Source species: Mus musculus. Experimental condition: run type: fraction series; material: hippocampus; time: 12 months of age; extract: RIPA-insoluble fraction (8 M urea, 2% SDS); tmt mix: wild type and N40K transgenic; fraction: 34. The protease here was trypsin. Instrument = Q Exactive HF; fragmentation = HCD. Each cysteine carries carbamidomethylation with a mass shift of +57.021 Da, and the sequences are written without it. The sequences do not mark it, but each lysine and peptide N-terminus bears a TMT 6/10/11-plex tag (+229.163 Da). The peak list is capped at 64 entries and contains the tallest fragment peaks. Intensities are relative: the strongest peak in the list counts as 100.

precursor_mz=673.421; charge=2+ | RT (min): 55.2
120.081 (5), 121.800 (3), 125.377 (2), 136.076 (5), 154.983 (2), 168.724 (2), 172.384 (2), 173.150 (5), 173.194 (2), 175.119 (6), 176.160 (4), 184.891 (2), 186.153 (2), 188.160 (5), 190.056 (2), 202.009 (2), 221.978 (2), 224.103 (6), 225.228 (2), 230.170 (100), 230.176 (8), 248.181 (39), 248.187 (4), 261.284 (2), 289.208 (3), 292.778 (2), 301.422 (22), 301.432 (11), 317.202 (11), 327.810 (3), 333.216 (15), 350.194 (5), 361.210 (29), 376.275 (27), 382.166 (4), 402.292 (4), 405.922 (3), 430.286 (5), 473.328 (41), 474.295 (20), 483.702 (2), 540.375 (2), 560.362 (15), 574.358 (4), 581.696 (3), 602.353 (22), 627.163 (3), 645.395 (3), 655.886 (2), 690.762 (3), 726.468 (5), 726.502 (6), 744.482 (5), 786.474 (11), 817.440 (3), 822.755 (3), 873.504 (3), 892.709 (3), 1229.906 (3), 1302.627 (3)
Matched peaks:
y1	376.275
y2	473.328
y3	560.362
y5	744.482
b1	361.210
b2	474.295
b3	602.353
b5	786.474
b6	873.504
y5-H2O	726.468
a1	333.216
a3	574.358
intact tag	230.170
Candidate: MLQALSPK, 80%; else MLQAISPK, 20%
Leucine and isoleucine cannot be told apart here.
Neutral mass: 1344.827 Da